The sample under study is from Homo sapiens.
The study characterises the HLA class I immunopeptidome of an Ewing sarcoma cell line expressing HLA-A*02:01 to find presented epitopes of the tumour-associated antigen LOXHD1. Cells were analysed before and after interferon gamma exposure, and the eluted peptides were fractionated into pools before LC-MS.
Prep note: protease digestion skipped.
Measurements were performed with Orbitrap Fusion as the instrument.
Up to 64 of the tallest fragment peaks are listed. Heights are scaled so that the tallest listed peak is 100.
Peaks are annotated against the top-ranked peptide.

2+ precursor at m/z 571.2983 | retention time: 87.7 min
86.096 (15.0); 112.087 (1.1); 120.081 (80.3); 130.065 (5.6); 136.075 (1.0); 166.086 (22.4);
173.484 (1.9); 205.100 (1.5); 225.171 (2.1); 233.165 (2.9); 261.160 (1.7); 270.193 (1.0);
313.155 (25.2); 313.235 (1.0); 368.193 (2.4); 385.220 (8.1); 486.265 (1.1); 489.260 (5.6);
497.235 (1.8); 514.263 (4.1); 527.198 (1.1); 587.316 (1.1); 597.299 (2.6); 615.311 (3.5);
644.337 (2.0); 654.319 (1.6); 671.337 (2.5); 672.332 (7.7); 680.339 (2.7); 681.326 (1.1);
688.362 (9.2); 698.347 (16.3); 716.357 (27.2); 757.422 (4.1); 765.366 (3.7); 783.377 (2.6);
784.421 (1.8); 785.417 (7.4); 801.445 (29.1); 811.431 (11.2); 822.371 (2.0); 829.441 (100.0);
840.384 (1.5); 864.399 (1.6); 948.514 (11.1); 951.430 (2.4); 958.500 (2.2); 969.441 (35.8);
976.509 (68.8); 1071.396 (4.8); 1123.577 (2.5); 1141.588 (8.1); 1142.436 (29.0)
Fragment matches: 166.086 -> y1+ +F; 313.155 -> y2+ +F; 270.193 -> b2+ +RL; 385.220 -> b3+ +D; 514.263 -> b4+ +E; 615.311 -> b5+ +T; 716.357 -> b6+ +T; 829.441 -> b7+ +L; 976.509 -> b8+ +F; 368.193 -> b3-NH3+; 497.235 -> b4-NH3+; 597.299 -> b5-H2O+; 698.347 -> b6-H2O+; 811.431 -> b7-H2O+; 958.500 -> b8-H2O+; 486.265 -> a4+; 587.316 -> a5+; 688.362 -> a6+; 801.445 -> a7+; 948.514 -> a8+; 1141.588 -> parent+; 233.165 -> int. LF-CO; 261.160 -> int. LF; 86.096 -> L/I immonium; 112.087 -> R-NH3 immonium; 120.081 -> F immonium
Assignment: RLDETTLFF
Est. probability: 99%
Runners-up: -
Calculated mass: 1140.5815 Da; Precursor mass error: +0.5 ppm; Matched intensity: 77%; Backbone bonds with an ion: 7 of 8; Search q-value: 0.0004; Protein: Trimethyllysine dioxygenase, mitochondrial (TMLHE, Q9NVH6); Position in protein: 110-118; Observed mass: 1140.582 Da; Residues the ladder does not order: R1-L2